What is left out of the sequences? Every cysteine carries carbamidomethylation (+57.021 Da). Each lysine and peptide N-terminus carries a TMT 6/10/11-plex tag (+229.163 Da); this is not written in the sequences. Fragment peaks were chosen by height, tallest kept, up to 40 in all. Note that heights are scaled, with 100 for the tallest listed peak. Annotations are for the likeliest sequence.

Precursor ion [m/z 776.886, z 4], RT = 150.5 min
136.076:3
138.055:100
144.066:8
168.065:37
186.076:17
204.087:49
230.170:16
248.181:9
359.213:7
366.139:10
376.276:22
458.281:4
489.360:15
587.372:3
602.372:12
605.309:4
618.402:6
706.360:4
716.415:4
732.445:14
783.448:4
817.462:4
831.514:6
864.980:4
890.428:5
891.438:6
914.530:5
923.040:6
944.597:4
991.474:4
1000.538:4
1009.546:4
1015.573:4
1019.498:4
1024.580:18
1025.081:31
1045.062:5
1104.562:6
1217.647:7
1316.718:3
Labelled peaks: 376.276 -> y1 +K, 489.360 -> y2 +L, 618.402 -> y3 +E, 732.445 -> y4 +N, 831.514 -> y5 +V, 944.597 -> y6 +L, 359.213 -> b1 +E, 458.281 -> b2 +V, 138.055 -> HexNAc fragment, 144.066 -> HexNAc fragment, 168.065 -> HexNAc-2H2O, 186.076 -> HexNAc-H2O, 204.087 -> HexNAc, 366.139 -> HexHexNAc, 923.040 -> Y0^2+, 1024.580 -> Y1^2+, 230.170 -> tag ion, 1025.081 -> Y1^2+ iso1
Peptide call: EVN(+1257.45)DTLLVNELK at M+2
Reliability: high, 90%
Modifications: an N-glycan of composition HexNAc3Hex4 on N3
Formula: C124[13C]8H222N20[15N]2O61
Backbone bonds with an ion: 8 of 11
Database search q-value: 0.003
Source protein: Periostin (POSTN, Q15063)
Location: 597-608
Neutral mass: 3103.515 Da (M+2 peak)
Order taken from the database: N3-L6

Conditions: Derived from Homo sapiens. Conditions of this sample: material: lung tissue; clinical group: never-smoker lung adenocarcinoma without EGFR or ALK alteration; extract: tryptic peptides, high-pH reversed-phase fraction, global proteome; fraction: 4. Digested with trypsin. Spectra were recorded on Q Exactive using HCD fragmentation.